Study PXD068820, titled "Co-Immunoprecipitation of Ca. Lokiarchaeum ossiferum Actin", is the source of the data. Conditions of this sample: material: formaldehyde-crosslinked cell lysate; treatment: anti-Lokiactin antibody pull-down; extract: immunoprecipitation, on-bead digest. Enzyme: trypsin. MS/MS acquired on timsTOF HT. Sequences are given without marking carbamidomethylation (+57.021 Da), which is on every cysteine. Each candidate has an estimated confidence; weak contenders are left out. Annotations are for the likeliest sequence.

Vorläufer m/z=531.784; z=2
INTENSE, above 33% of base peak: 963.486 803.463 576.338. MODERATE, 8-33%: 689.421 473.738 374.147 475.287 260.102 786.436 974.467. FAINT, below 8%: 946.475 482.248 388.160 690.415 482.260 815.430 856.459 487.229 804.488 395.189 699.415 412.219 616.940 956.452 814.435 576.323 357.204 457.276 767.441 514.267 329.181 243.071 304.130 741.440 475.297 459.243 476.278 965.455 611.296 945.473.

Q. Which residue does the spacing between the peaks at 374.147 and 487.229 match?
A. Delta = 113.082; match: leucine or isoleucine (L/I) (residue mass 113.084).

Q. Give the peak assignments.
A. [(475.29, "y4"), (576.34, "y5 +T"), (689.42, "y6 +L"), (803.46, "y7 +N"), (963.49, "y8 +C"), (482.25, "y8++"), (260.10, "b2 +VC"), (374.15, "b3 +N"), (487.23, "b4 +L"), (457.28, "y4-H2O"), (786.44, "y7-NH3"), (945.47, "y8-H2O"), (946.48, "y8-NH3"), (473.74, "y8-NH3++"), (329.18, "internal NLT")]

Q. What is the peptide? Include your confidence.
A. {"VCNLTTQVK": "high"}